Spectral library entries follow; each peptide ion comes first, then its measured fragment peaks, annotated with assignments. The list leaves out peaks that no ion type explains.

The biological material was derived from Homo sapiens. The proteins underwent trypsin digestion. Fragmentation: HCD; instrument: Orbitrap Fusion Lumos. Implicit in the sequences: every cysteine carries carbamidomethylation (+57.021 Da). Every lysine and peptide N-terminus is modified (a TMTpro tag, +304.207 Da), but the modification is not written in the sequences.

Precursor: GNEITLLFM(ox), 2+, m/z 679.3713
120.081, 19 imm. F
166.053, 92 y(1)
249.123, 31 y(2)-CH4SO
313.122, 89 y(2)
605.322, 77 b(3)
690.413, 15 a(4)
718.406, 58 b(4)
801.443, 100 b(5)-H2O
819.454, 91 b(5)
914.527, 41 b(6)-H2O
932.537, 89 b(6)
1045.619, 17 b(7)
How sure: firm